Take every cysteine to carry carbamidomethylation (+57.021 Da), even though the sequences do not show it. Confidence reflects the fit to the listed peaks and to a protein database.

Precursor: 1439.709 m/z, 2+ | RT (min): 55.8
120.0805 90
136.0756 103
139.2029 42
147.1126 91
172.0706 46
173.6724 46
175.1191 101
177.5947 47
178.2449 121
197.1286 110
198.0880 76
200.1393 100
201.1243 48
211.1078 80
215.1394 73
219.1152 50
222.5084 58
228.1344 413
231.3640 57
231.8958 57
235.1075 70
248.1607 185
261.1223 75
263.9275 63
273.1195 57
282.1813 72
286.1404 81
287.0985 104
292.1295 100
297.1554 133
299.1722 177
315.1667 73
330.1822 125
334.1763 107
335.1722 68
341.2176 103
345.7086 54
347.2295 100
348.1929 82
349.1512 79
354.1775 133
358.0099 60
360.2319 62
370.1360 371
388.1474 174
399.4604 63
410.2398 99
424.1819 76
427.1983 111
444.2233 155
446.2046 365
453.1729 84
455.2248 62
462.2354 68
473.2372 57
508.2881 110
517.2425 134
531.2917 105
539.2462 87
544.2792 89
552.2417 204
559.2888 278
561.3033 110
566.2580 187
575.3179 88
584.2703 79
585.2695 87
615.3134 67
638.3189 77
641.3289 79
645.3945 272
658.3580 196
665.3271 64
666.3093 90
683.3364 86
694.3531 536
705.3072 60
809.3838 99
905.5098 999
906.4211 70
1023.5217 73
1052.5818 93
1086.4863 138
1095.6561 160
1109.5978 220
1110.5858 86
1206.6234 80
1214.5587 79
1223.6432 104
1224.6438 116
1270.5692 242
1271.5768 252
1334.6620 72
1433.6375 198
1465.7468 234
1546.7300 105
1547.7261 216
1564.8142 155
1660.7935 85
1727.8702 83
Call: LNLSFVADYQYVNQNGFPYGQIVTK
Conf.: probable
Formula: C134H196N32O39
Theoretical neutral mass: 2877.4337 Da
Backbone bonds with an ion: 15 of 24
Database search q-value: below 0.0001
Order not fixed by the main ion series: L1-N2, S4-F5, V6-Y9, N13-Q14, P18-Y19, G20-I22
Peak labels: [(905.51, "y8"), (228.13, "b2"), (446.20, "int PYGQ"), (559.29, "int PYGQI"), (645.39, "y6"), (1465.75, "y13"), (1109.60, "y10"), (658.36, "int PYGQIV"), (248.16, "y2"), (299.17, "int GQI"), (1564.81, "y14"), (297.16, "int NLS-H2O"), (330.18, "int LSF-H2O"), (1224.64, "y11 M+1"), (334.18, "int SFV"), (1223.64, "y11"), (136.08, "Imm-Y"), (341.22, "b3"), (200.14, "a2"), (347.23, "y3"), (410.24, "b4-H2O"), (1052.58, "y9"), (147.11, "y1"), (120.08, "Imm-F"), (575.32, "b5"), (1727.87, "y15"), (348.19, "int LSF"), (286.14, "int VAD"), (1206.62, "y11-NH3"), (211.11, "b2-NH3"), (349.15, "int YGQ"), (315.17, "int NLS"), (1023.52, "b9"), (462.24, "int NLSF")]
Looks chimeric with: NGNTITVPAGQYILYGEFEDGEYGIR (2+), giving b2 172.07, y1 175.12, y4 508.29, y6 694.35, y7 809.38, y14 1660.79

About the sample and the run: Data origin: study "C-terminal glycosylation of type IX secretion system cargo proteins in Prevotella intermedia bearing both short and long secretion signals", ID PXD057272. This sample is of Prevotella intermedia ATCC 25611 = DSM 20706 origin. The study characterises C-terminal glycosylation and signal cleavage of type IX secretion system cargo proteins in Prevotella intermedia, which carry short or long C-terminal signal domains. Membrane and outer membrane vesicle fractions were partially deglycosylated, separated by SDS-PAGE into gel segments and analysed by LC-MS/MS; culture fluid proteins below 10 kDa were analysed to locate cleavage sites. Conditions of this sample: strain: ATCC 25611; medium: brain-heart infusion and tryptic soy broth with hemin, vitamin K and cysteine; time: 24 h growth. enzyme=trypsin. Which instrument? Orbitrap Fusion Lumos.